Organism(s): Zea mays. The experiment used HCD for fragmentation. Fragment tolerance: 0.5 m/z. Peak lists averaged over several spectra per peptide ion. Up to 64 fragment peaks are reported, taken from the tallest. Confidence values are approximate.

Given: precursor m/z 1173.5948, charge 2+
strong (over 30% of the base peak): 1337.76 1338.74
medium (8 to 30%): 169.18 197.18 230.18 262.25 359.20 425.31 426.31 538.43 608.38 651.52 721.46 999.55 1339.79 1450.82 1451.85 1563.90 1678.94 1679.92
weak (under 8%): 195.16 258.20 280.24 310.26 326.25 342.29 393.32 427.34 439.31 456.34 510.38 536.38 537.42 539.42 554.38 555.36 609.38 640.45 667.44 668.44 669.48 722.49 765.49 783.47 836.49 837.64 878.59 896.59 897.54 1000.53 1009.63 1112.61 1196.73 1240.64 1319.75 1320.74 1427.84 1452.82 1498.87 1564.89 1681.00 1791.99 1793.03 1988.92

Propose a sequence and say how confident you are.
1. TQEPVIDILPQLYDIGSSDSR (99%)

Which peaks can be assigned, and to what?
230.18 = b(2); 262.25 = y(2); 342.29 = b(3)-NH3; 359.20 = b(3); 439.31 = b(4)-NH3; 456.34 = b(4); 538.43 = b(5)-NH3; 539.42 = b(5)-NH3 13C; 555.36 = b(5); 608.38 = y(6); 609.38 = y(6) 13C; 640.45 = a(6); 651.52 = b(6)-NH3; 668.44 = b(6); 721.46 = y(7); 722.49 = y(7) 13C; 765.49 = b(7)-H2O; 783.47 = b(7); 836.49 = y(8); 837.64 = y(8) 13C; 878.59 = b(8)-H2O; 896.59 = b(8); 897.54 = b(8) 13C; 999.55 = y(9); 1000.53 = y(9) 13C; 1009.63 = b(9); 1112.61 = y(10); 1240.64 = y(11); 1319.75 = y(12)-H2O; 1320.74 = y(12)-NH3; 1337.76 = y(12); 1338.74 = y(12) 13C; 1450.82 = y(13); 1451.85 = y(13) 13C; 1563.90 = y(14); 1564.89 = y(14) 13C; 1678.94 = y(15); 1679.92 = y(15) 13C; 1791.99 = y(16); 1793.03 = y(16) 13C

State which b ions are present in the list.
b2, b3, b4, b5, b6, b7, b8 and b9.

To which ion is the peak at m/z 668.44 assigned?
The peak at m/z 668.44 is the ion b(6), which here means the first 6 residues (TQEPVI), charge 1+.

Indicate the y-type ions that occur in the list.
y2, y6, y7, y8, y9, y10, y11, y12, y13, y14, y15 and y16.